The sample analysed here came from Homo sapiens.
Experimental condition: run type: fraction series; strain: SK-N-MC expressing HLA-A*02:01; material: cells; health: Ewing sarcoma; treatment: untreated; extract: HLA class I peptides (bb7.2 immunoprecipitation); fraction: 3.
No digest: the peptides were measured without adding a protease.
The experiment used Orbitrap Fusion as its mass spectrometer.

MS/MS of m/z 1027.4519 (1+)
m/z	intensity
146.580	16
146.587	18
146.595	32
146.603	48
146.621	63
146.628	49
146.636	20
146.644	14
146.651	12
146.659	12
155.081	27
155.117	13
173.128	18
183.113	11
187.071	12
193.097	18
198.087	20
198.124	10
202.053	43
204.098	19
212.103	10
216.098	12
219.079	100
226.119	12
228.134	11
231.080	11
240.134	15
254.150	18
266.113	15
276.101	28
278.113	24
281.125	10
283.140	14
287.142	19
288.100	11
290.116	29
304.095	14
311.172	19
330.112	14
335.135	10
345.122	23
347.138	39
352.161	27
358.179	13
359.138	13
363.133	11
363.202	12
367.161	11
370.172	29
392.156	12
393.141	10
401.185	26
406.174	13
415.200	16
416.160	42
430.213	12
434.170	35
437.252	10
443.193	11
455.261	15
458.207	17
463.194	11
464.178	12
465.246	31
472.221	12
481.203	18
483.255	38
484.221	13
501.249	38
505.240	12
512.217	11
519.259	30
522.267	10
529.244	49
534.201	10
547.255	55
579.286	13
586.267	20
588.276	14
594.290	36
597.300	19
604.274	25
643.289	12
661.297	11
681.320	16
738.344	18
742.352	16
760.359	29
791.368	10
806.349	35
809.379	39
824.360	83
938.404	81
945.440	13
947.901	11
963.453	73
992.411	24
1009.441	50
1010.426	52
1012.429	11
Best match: AM[Oxidation]AGSIGGYNA [high]
PTMs: oxidation on M2
Share of listed intensity explained: 56%
Backbone bonds with an ion: 9 of 10
Source protein: 3-hydroxy-3-methylglutaryl-coenzyme A reductase (HMGCR, P04035)
Observed mass: 1026.445 Da
Order not shown by the fragments: A1-M2
Fragment ions:
y2	204.098
y3	367.161
y5	481.203
y6	594.290
y7	681.320
y8	738.344
y9	809.379
b2	219.079
b3	290.116
b4	347.138
b5	434.170
b6	547.255
b7	604.274
b8	661.297
b9	824.360
b10	938.404
y4-H2O	406.174
y5-NH3	464.178
y9-H2O	791.368
b2-CH4SO	155.081
b3-CH4SO	226.119
b4-CH4SO	283.140
b5-CH4SO	370.172
b5-H2O	416.160
b6-CH4SO	483.255
b6-H2O	529.244
b7-H2O	586.267
b8-CH4SO	597.300
b8-H2O	643.289
b9-CH4SO	760.359
b9-H2O	806.349
a6	519.259
prec-CH4SO	963.453
prec-H2O	1009.441
prec-NH3	1010.426
int(AGS-H2O)	198.087
int(AGS)	216.098
int(IGG)	228.134
int(M[Oxidation]AG)	276.101
int(GGY)	278.113
int(GYN)	335.135
int(M[Oxidation]AGS)	363.133
int(GGYN)	392.156